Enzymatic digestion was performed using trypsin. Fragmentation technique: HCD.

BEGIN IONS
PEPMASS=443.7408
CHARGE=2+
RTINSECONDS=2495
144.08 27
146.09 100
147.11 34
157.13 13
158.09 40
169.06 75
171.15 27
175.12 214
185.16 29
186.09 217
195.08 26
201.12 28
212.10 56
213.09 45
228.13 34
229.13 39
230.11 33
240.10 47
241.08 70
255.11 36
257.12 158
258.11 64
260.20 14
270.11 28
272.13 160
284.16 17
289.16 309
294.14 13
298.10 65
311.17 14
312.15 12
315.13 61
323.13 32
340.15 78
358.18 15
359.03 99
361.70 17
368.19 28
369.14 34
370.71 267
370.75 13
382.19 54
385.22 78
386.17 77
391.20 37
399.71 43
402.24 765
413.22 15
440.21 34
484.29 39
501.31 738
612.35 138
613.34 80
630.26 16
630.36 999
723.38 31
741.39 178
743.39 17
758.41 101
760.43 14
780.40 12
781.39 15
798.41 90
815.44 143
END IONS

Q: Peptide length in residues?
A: It contains 8 residues.

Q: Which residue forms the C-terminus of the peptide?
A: That is arginine (R).

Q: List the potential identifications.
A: AGQEVLNR, 0.99

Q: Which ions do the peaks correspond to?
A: 175.12 is y1, 289.16 is y2, 402.24 is y3, 501.31 is y4, 630.36 is y5, 758.41 is y6, 815.44 is y7, 257.12 is b3, 386.17 is b4, 158.09 is y1-NH3, 272.13 is y2-NH3, 385.22 is y3-NH3, 484.29 is y4-NH3, 612.35 is y5-H2O, 741.39 is y6-NH3, 370.71 is y6-H2O²⁺, 798.41 is y7-NH3, 399.71 is y7-NH3²⁺, 240.10 is b3-NH3, 369.14 is b4-NH3, 229.13 is a3, 186.09 is internal GQ, 228.13 is internal LN, 230.11 is internal QE-CO, 258.11 is internal QE, 315.13 is internal GQE

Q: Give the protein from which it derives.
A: Large ribosomal subunit protein bL34 (rpmH, A0A150WQE0, Bdellovibrio bacteriovorus), residues 26 to 33.